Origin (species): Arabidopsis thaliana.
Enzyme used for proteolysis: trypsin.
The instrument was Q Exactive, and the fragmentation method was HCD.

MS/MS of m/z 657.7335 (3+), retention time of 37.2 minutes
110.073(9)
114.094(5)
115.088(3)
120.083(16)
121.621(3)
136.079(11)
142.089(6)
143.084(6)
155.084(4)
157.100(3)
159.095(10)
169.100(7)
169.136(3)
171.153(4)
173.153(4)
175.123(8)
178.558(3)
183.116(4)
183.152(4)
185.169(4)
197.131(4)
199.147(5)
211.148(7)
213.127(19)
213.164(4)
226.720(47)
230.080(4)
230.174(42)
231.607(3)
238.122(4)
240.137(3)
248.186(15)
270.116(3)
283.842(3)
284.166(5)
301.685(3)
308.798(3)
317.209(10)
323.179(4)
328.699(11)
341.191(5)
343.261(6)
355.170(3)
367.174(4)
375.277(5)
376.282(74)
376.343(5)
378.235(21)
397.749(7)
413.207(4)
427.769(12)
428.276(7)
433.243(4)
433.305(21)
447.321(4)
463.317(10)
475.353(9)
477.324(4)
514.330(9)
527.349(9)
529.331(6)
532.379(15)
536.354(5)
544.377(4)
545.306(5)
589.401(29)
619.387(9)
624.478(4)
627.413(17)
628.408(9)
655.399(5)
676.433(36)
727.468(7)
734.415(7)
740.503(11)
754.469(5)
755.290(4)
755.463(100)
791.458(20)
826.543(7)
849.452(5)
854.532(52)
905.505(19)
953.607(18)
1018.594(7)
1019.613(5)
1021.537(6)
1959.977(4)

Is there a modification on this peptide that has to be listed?
Yes, it carries a TMT 6/10/11-plex tag on the N-terminus and a TMT 6/10/11-plex tag on K15.

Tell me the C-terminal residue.
Lysine, symbol K.

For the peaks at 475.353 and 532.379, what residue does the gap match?
The distance between the peaks is 57.026, which fits the residue mass of glycine (G), 57.021.

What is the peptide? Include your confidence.
(tmt)-SPLEVVVLNDSGGVK(tmt) (0.99)

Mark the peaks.
755.46 → b5
376.28 → y1
854.53 → b6
230.17 → whole tag
676.43 → y5
589.40 → y4
791.46 → y6
905.51 → y7
953.61 → b7
532.38 → y3
317.21 → b1
527.35 → b3
475.35 → y2
826.54 → a6
211.15 → int(PL)
727.47 → a5
1018.59 → y8
199.15 → int(VV)
1019.61 → y8 isotope
185.17 → int(VL-CO)
213.16 → int(VL)
230.08 → int(ND)
171.15 → int(VV-CO)
183.15 → int(PL-CO)
157.10 → int(GV)